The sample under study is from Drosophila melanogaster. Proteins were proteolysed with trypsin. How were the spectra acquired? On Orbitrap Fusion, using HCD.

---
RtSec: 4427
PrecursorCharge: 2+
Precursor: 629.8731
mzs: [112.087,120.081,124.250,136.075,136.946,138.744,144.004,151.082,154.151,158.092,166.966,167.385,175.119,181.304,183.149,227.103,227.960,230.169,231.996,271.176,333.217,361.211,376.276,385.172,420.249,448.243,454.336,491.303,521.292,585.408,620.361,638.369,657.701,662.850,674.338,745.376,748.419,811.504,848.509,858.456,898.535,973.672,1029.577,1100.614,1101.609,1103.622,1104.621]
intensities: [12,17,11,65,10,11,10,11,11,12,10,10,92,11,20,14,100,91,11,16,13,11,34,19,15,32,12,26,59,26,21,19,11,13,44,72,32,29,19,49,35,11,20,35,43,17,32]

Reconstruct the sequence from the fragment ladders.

Precursor m/z 629.8731 at 2+ works out to 1257.732 Da neutral mass.

y ions in order from the C-terminus, measured from water plus a proton (19.018):
y1 175.119: +156.101 = R
y? 585.408: +410.289 = a gap of unknown composition
y? 811.504: +226.096 = a mass that would fit E + P
y? 898.535: +87.031 = S
Difference between MH+ and the last y ion: 360.20 = M with the terminal +229.16

b ions: N-terminus first, starting mass one proton (1.007):
b1 361.211: +360.204 = M with the terminal +229.16
b2 448.243: +87.032 = S
b4 674.338: +226.095 = a mass that would fit E + P
b5 745.376: +71.038 = A
b6 858.456: +113.080 = L/I
Between the last b ion and the whole peptide (MH+ - H2O): 382.27 = a gap of unknown composition

Between the cleavages of b 858.456 and y 175.119, by the precursor mass: 226.17 = perhaps L/I + L/I

Partial sequence: (tmt)-MS[226.095]AL[226.17]R. Read L as L or I.

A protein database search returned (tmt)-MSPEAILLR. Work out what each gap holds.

The gap of 226.095 is PE, calculated 226.095.
The gap of 226.17 is LL, calculated 226.168.
Peptide mass: 1257.732 Da (calculated).

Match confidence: confident
Fragment matches: [(112.087, "imm(R-NH3)"), (158.092, "y1-NH3"), (175.119, "y1"), (230.169, "intact tag"), (271.176, "y2-NH3"), (333.217, "a1"), (361.211, "b1"), (385.172, "int(SPEA)"), (420.249, "a2"), (448.243, "b2"), (585.408, "y5"), (674.338, "b4"), (745.376, "b5"), (811.504, "y7"), (858.456, "b6"), (898.535, "y8")]